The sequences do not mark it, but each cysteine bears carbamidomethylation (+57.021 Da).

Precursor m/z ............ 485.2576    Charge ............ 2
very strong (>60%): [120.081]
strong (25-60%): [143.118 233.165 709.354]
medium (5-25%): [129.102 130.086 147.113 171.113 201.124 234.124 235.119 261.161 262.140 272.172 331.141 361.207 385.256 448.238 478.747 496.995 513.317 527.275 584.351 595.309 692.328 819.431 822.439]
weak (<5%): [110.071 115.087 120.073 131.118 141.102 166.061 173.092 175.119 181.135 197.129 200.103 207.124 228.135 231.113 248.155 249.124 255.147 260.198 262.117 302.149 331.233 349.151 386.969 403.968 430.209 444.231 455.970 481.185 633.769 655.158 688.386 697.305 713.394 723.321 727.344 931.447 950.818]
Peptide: FLNFSVDK, confident, 99%
Modifications: none
Share of listed intensity explained: 58%
Protein's organism: Homo sapiens
Annotation:
120.081: Imm-F
129.102: y1-H2O
130.086: y1-NH3
147.113: y1
228.135: LN internal
233.165: a2
234.124: NF-CO internal
261.161: b2
262.117: NF internal
262.140: y2
331.141: NFS-H2O internal
349.151: NFS internal
361.207: y3
448.238: y4
595.309: y5
692.328: y6-NH3
709.354: y6
822.439: y7

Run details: Origin (species): Homo sapiens. Fragmentation method: HCD.